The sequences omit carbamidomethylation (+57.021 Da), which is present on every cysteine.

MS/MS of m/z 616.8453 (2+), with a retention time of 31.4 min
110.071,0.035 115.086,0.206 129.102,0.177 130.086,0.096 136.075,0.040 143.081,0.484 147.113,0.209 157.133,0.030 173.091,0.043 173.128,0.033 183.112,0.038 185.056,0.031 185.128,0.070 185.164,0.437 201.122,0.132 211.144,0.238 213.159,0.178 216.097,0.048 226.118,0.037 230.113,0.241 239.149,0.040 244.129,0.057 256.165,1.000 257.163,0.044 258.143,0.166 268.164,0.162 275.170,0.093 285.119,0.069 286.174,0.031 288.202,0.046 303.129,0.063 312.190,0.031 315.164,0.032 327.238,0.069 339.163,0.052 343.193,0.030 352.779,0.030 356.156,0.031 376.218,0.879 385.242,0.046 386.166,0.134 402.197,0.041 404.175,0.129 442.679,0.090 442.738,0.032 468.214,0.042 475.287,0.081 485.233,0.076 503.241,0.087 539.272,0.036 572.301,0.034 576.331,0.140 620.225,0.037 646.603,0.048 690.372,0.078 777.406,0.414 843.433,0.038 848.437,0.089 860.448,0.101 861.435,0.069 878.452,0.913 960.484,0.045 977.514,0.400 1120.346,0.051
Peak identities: 147.113 is y1; 275.170 is y2; 376.218 is y3; 475.287 is y4; 576.331 is y5; 690.372 is y6; 777.406 is y7; 878.452 is y8; 977.514 is y9; 143.081 is b2; 256.165 is b3; 129.102 is y1-H2O; 130.086 is y1-NH3; 258.143 is y2-NH3; 860.448 is y8-H2O; 861.435 is y8-NH3; 960.484 is y9-NH3; 115.086 is a2; 157.133 is AL-CO internal; 173.128 is VT-CO internal; 183.112 is VT-H2O internal; 185.128 is AL internal; 185.164 is LV-CO internal; 201.122 is VT internal; 213.159 is LV internal; 216.097 is NT internal; 230.113 is TQ internal; 285.119 is TSN-H2O internal; 303.129 is TSN internal; 315.164 is NTV internal; 385.242 is ALVT internal; 402.197 is VTSN internal; 404.175 is TSNT internal
ID: AALVTSNTVTQK
How sure: 99%
Mods: none
Chemical formula: C52H93N15O19
Calculated monoisotopic mass: 1231.6772 Da
Precursor mass error: -0.9 ppm
Share of listed intensity explained: 79%
Bond coverage: 10 of 11
From protein: Methyl-accepting chemotaxis protein (HMPREF9195_00141, A0AA87NTB4)
Precursor neutral mass: 1231.676 Da

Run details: Recorded for this sample: material: cell pellet. Digest: trypsin. Analysis was carried out on Q Exactive.